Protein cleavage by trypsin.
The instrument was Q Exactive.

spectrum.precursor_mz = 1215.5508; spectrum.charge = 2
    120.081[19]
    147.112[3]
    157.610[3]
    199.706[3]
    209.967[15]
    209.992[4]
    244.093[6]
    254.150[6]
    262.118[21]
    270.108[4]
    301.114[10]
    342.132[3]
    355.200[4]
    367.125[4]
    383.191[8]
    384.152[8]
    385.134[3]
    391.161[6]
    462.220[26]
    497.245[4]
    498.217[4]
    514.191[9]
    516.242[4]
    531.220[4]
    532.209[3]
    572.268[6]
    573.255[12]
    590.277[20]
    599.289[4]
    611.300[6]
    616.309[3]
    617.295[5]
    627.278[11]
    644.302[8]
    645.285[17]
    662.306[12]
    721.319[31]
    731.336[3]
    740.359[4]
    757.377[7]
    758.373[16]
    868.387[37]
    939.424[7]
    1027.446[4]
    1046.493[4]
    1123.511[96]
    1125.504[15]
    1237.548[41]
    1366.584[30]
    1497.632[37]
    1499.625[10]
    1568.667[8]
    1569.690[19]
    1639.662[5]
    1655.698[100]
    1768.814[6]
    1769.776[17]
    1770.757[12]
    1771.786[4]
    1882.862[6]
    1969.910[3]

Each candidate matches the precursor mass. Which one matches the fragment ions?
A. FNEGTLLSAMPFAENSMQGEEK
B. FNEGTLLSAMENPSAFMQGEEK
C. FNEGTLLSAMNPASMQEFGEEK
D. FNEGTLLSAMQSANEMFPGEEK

B fits best.

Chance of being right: 99%
Peaks accounted for: 147.112 y1, 462.220 y4, 590.277 y5, 721.319 y6, 868.387 y7, 939.424 y8, 1123.511 y10, 1237.548 y11, 1366.584 y12, 1497.632 y13, 1568.667 y14, 1655.698 y15, 262.118 b2, 391.161 b3, 662.306 b6, 572.268 y5-18, 573.255 y5-17, 531.220 b5-18, 532.209 b5-17, 644.302 b6-18, 645.285 b6-17, 758.373 b7-17, 1046.493 b10-18, 244.093 int. NE, 301.114 int. NEG, 120.081 imm(F)